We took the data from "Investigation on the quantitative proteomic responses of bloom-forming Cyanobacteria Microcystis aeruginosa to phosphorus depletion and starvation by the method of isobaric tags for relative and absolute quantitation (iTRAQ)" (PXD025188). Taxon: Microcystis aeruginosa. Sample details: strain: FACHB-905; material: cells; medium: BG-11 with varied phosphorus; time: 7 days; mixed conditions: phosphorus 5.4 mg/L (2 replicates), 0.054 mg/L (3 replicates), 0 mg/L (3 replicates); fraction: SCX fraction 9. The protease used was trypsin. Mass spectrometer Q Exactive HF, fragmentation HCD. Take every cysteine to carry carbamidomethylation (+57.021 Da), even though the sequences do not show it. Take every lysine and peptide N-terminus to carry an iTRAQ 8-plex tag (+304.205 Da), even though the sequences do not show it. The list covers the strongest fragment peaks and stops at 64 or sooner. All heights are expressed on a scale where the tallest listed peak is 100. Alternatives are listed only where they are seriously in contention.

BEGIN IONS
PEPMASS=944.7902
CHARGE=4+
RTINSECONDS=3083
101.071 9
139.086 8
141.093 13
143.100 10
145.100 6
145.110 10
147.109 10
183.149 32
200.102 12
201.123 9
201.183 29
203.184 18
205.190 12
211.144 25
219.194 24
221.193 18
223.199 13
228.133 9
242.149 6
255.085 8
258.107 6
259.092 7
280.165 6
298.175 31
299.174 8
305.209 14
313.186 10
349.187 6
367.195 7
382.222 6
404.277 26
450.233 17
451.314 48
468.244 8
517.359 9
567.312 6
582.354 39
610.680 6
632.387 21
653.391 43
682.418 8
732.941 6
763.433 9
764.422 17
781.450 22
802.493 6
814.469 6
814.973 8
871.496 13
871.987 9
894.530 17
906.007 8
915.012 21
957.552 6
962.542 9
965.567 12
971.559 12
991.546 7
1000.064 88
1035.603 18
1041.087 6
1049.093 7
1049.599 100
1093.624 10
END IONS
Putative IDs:
  VLN[Deamidated]GLKETYNSLGVPISSTVQAIQAMK selected as M+1 [fairly high]
Chemical formula: C147[13C]21H284N41[15N]3O50S | Intensity explained: 71% | Protein's organism: Microcystis aeruginosa
Peak annotations: 1049.599 [b14++]; 1000.064 [b13++]; 451.314 [y1]; 653.391 [y3]; 582.354 [y2]; 183.149 [internal PI-CO]; 298.175 [internal PIS]; 404.277 [b1]; 211.144 [internal PI]; 781.450 [y4]; 632.387 [b3]; 915.012 [b11++]; 764.422 [y4-NH3]; 894.530 [y5]; 305.209 [whole tag]; 871.496 [b10++]; 965.567 [y6]; 971.559 [b12++]; 200.102 [internal QA]; 313.186 [internal QAI]; 1093.624 [y7]; 962.542 [b12-H2O++]; 101.071 [immonium Q]; 228.133 [internal VQ]; 201.123 [internal SL]; 763.433 [y4-H2O]; 517.359 [b2]; 682.418 [b7++]; 814.973 [b9++ iso1]; 906.007 [b11-H2O++]; 991.546 [b13-NH3++]; 814.469 [b9++]; 732.941 [b8++]; 1041.087 [b14-NH3++]; 280.165 [internal PIS-H2O]; 242.149 [internal IQ]; 802.493 [b5]